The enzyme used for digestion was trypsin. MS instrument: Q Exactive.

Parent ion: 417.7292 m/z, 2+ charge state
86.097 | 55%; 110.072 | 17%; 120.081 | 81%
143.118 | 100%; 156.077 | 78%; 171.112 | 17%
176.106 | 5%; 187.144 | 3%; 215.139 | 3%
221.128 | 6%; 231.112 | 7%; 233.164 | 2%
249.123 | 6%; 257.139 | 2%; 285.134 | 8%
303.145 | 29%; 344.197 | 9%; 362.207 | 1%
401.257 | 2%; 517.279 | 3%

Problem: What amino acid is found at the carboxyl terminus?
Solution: Histidine, H.

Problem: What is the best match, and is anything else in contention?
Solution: GLFTLFH (95%)

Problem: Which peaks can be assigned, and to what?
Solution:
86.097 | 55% imm. L/I; 110.072 | 17% imm. H; 120.081 | 81% imm. F
143.118 | 100% a2; 156.077 | 78% y1; 171.112 | 17% b2
176.106 | 5% unassigned; 187.144 | 3% internal TL-CO; 215.139 | 3% internal TL
221.128 | 6% internal FT-CO; 231.112 | 7% internal FT-H2O; 233.164 | 2% unassigned
249.123 | 6% internal FT; 257.139 | 2% unassigned; 285.134 | 8% y2-H2O
303.145 | 29% y2; 344.197 | 9% internal LFT-H2O; 362.207 | 1% internal LFT
401.257 | 2% unassigned; 517.279 | 3% y4

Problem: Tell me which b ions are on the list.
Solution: b2.

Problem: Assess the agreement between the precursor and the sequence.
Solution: +0.3 ppm, based on a calculated m/z of 417.7291.

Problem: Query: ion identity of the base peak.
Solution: mz=143.118; ion=a2; description=the first 2 residues (GL), charge 1+, minus CO

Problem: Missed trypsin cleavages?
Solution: None.